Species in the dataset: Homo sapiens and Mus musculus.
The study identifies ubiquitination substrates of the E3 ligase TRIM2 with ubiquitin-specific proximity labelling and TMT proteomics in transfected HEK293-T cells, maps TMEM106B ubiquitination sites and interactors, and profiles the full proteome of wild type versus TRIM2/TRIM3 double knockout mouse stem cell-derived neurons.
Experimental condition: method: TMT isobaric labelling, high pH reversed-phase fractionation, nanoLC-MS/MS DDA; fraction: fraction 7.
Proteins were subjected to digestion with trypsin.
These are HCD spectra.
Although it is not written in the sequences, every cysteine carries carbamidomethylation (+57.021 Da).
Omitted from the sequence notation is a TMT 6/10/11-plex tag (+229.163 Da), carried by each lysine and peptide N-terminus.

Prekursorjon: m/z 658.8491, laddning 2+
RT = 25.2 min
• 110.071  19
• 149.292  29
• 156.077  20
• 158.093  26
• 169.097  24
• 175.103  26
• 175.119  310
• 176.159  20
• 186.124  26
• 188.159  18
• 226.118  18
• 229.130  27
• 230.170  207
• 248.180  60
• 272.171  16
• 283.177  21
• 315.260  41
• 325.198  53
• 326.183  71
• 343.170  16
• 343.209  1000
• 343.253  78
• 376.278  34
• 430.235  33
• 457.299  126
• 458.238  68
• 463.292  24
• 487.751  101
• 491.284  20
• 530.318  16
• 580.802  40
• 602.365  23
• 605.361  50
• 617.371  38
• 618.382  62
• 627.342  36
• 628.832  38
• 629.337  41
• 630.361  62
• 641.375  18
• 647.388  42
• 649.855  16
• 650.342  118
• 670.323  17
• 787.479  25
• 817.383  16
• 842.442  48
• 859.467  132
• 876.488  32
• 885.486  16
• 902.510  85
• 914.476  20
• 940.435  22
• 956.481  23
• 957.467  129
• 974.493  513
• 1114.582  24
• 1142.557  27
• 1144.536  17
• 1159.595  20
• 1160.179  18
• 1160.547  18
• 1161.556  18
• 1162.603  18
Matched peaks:
mz,ion
175.119,y1 +R
343.209,y3 +PA
458.238,y4 +D
670.323,y6 +PD
491.284,b2 +NF
647.388,b3 +R
859.467,b5 +PD
430.235,b5^2
974.493,b6 +D
487.751,b6^2
158.093,y1-17
229.130,y2-17
325.198,y3-18
326.183,y3-17
630.361,b3-17
842.442,b5-17
956.481,b6-18
957.467,b6-17
463.292,a2
649.855,precursor-18^2
650.342,precursor-17^2
169.097,int PA
230.170,cleaved tag
Suggested sequence: NFRPDDPAR
Assignment confidence: strong
Other candidates: none close
Formula: C54[13C]4H90N17[15N]O17; Monoisotopic mass: 1315.6836 Da; Mass error: +0.0 ppm; Matched intensity: 70%; Bonds covered: 5 of 8; Measured neutral mass: 1315.684 Da